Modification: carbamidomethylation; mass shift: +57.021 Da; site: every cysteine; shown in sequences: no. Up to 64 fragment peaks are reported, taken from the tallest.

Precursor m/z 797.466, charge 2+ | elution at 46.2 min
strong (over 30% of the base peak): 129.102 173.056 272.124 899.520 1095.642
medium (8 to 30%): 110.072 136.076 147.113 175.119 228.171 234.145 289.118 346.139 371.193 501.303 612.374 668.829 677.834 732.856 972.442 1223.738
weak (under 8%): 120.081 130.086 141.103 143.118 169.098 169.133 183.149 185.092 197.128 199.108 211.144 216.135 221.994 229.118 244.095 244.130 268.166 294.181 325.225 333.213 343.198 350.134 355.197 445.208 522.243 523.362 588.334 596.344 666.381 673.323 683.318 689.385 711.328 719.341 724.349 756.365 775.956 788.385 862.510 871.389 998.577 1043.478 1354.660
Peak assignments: y1-H2O 129.102; y1-NH3 130.086; internal PA-CO 141.103; y1 147.113; internal PA 169.098; internal PV-CO 169.133; b1 173.056; internal PI-CO 183.149; internal SP 185.092; internal PV 197.128; internal PI 211.144; y2-H2O 216.135; internal VK 228.171; y2 234.145; a2 244.130; internal PAV 268.166; b2 272.124; internal PVP 294.181; internal VKP 325.225; y3 333.213; a3 343.198; internal SPAV 355.197; b3 371.193; y5 501.303; y6 588.334; b5 596.344; y12++ 612.374; y7 689.385; y9 899.520; y11 1095.642; y12 1223.738
Top hit: [Carbamyl]-EVVKPVPITSPAVSK (secure)
Modifications: carbamylation on the N-terminus; Molecular formula: C72H124N18O22; Monoisotopic mass: 1592.9138 Da; Cleavages seen: 12 of 14; From protein: PDZ and LIM domain protein 5 (PDLIM5, Q96HC4)

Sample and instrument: Organism: Homo sapiens. Recorded for this sample: material: liver tissue; method: LC-MS/MS, Q Exactive HF. Proteolytic enzyme: trypsin. Precursor fragmentation: HCD.